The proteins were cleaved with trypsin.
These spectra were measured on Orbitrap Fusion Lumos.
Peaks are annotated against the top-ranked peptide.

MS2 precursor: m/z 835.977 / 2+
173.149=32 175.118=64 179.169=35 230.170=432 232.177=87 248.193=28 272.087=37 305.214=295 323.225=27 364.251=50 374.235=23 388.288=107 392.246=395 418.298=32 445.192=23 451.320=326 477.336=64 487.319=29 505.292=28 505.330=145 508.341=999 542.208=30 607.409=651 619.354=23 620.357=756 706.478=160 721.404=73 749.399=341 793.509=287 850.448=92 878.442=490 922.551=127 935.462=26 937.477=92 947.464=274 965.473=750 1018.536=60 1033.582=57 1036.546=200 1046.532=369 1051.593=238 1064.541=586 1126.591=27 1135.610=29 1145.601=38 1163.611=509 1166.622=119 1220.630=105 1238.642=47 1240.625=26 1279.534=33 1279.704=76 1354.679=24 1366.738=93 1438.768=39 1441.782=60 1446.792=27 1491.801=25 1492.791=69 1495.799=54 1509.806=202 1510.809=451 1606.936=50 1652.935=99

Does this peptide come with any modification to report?
Yes: a TMTpro tag on the N-terminus and a TMTpro tag on K10.

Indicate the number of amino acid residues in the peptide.
Its length is 10 residues.

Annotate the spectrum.
451.320 y1 +K(+304.21), 508.341 y2 +G, 607.409 y3 +V, 706.478 y4 +V, 793.509 y5 +S, 922.551 y6 +E, 1051.593 y7 +E, 1166.622 y8 +D, 1279.704 y9 +L, 392.246 b1 +(+304.21)-S, 505.330 b2 +L, 620.357 b3 +D, 749.399 b4 +E, 878.442 b5 +E, 965.473 b6 +S, 1064.541 b7 +V, 1163.611 b8 +V, 1220.630 b9 +G, 1033.582 y7-H2O, 487.319 b2-H2O, 947.464 b6-H2O, 1046.532 b7-H2O, 1145.601 b8-H2O, 364.251 a1, 477.336 a2, 721.404 a4, 850.448 a5, 937.477 a6, 1036.546 a7, 1135.610 a8, 445.192 internal EESV, 305.214 cleaved tag

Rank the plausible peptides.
{"(+304.21)-SLDEESVVGK(+304.21)": "confident"}

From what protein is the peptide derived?
Phospholipid scramblase 1 (Plscr1, Q9JJ00), residues 258 to 267.

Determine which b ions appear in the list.
b1, b2, b3, b4, b5, b6, b7, b8 and b9.

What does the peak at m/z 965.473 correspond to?
You are looking at b6 at m/z 965.473, which corresponds to the first 6 residues (SLDEES), charge 1+.